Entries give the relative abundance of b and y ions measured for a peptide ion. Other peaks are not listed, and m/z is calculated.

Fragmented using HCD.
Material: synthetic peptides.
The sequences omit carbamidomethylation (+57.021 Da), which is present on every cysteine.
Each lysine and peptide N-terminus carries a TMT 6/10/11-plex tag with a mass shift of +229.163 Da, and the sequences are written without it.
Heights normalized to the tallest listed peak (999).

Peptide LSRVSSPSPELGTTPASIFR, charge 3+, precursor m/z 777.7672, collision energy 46
175.119	999	y1
293.697	350	b3++
322.187	240	y2
343.254	390	b1
345.700	40	y6++
386.748	80	b5++
435.271	130	y3
478.790	50	b7++
522.303	589	y4
570.832	110	b9++
586.387	120	b3
593.341	240	y5
635.354	879	b10++
690.393	659	y6
691.896	120	b11++
720.406	200	b12++
770.930	60	b13++
772.488	50	b5
791.441	160	y7
859.520	140	b6
892.489	140	y8
905.499	120	b16++
949.510	370	y9
956.573	30	b7
1043.605	100	b8
1062.594	240	y10
1191.637	50	y11
1269.700	90	b10
1288.690	80	y12
1472.774	50	y14

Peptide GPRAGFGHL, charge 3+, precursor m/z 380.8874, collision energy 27
132.102	70	y1
269.161	30	y2
270.676	30	b3++
287.192	20	b1
326.182	10	y3
334.706	10	b5++
408.240	40	b6++
436.751	999	b7++
505.280	310	b8++
530.272	10	y5
872.494	20	b7

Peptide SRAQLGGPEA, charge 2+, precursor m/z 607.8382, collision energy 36
219.098	40	y2
316.150	490	y3
317.202	40	b1
373.172	110	y4
393.245	70	b5++
421.756	170	b6++
430.193	60	y5
450.267	410	b7++
473.303	50	b2
498.793	250	b8++
543.277	30	y6
544.340	40	b3
563.314	999	b9++
672.399	130	b4
785.483	80	b5
842.505	130	b6
899.526	270	b7

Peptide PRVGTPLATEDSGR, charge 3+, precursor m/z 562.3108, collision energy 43
175.119	280	y1
232.140	50	y2
242.166	130	b2++
319.172	999	y3
320.211	40	b4++
370.734	130	b5++
419.261	170	b6++
434.199	220	y4
475.803	240	b7++
483.324	30	b2
511.321	170	b8++
561.845	60	b9++
563.242	130	y5
626.367	30	b10++
639.414	20	b4
664.290	220	y6
683.880	80	b11++
735.327	320	y7
740.462	70	b5
837.514	10	b6
848.411	110	y8
945.464	90	y9
950.598	30	b7
1021.636	20	b8
1103.533	20	y11
1202.601	10	y12

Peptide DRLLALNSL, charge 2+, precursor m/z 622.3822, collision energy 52
132.102	928	y1
219.134	607	y2
345.197	999	b1
364.237	892	b4++
399.755	571	b5++
501.298	785	b2
513.319	36	b7++
614.382	357	b3
727.466	642	b4
798.503	321	b5
899.567	71	y8
911.588	36	b6

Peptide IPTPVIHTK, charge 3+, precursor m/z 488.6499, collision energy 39
307.695	300	y3++
343.254	619	b1
364.237	40	y4++
376.276	410	y1
440.307	30	b2
462.297	70	y6++
477.323	999	y2
512.821	10	y7++
541.355	849	b3
561.348	10	y8++
614.382	559	y3
638.407	10	b4
727.466	150	y4
737.476	490	b5
826.535	20	y5
850.560	150	b6
923.588	20	y6

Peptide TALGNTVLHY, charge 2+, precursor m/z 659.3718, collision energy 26
319.140	500	y2
331.218	20	b1
402.255	20	b2
432.224	120	y3
515.339	20	b3
568.835	440	b9++
686.403	50	b5
787.451	190	b6
886.520	460	b7
987.526	20	y9
999.604	999	b8

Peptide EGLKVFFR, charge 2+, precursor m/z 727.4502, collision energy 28
175.119	999	y1
322.187	140	y2
359.213	579	b1
416.234	200	b2
443.792	260	b4++
469.256	190	y3
493.326	380	b5++
519.837	40	y6++
529.318	230	b3
548.347	769	y7++
566.860	500	b6++
568.324	160	y4
640.394	480	b7++
886.576	300	b4
925.582	150	y5
985.645	170	b5
1038.666	100	y6
1095.688	839	y7
1132.713	240	b6

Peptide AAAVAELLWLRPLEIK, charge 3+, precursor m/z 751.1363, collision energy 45
301.207	500	b1
372.244	500	b2
376.276	410	y1
443.282	699	b3
489.360	270	y2
492.824	20	y6++
542.350	509	b4
549.366	20	y7++
613.387	450	b5
618.402	160	y3
642.406	20	y8++
698.948	20	y9++
712.435	30	b11++
731.486	80	y4
742.430	999	b6
755.490	40	y10++
828.539	460	y5
855.514	500	b7
882.024	30	b14++
905.064	10	y13++
940.582	50	y14++
968.598	270	b8
976.101	20	y15++
984.640	30	y6
1097.724	30	y7
1154.677	20	b9
1267.761	30	b10
1283.804	50	y8
1396.888	30	y9
1509.972	30	y10
1639.014	20	y11
1710.052	50	y12